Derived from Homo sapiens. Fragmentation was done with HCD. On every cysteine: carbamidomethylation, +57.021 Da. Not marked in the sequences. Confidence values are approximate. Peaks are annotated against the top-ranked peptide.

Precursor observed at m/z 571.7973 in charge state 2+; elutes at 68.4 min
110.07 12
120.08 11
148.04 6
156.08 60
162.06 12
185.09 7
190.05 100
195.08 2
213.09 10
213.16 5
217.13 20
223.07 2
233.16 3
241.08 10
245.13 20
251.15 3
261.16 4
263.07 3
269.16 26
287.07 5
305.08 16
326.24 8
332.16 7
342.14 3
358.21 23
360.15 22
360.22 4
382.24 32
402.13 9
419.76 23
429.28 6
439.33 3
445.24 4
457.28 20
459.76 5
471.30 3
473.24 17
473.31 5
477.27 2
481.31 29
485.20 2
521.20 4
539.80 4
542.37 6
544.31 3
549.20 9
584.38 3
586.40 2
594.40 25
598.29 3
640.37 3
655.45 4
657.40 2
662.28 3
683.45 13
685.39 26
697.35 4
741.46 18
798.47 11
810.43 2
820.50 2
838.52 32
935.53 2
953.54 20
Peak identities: 190.05 = b1, 156.08 = y1, 382.24 = y3, 838.52 = y7, 481.31 = y4, 269.16 = y2, 594.40 = y5, 358.21 = int PFL, 419.76 = y7(2+), 360.15 = int DPF, 457.28 = int PFLV, 953.54 = y8, 245.13 = int PF, 217.13 = int PF-CO, 741.46 = y6, 473.24 = int DPFL, 305.08 = b2, 683.45 = int PFLVLL, 110.07 = imm(H), 162.06 = a1, 120.08 = imm(F), 241.08 = b2-CH4SO, 213.09 = int DP, 549.20 = b4, 402.13 = b3, 326.24 = int LVL, 185.09 = int DP-CO, 287.07 = b2-H2O, 213.16 = int LV, 473.31 = int FLVL, 521.20 = a4, 697.35 = b6-CH4SO, 261.16 = int FL, 539.80 = precursor-CH4SO(2+), 251.15 = y2-H2O, 233.16 = int FL-CO, 598.29 = b5-CH4SO, 662.28 = b5, 439.33 = int LVLL, 935.53 = y8-H2O, 477.27 = y8(2+), 485.20 = b4-CH4SO, 810.43 = b7-CH4SO
Best match: (+42.01)-M(+15.99)DPFLVLLH - 99%
Modifications: acetylation on the N-terminus and oxidation on M1; Molecular formula: C54H83N11O14S; Error: -3.6 ppm; Bonds covered: 8 of 8; Precursor neutral mass: 1141.580 Da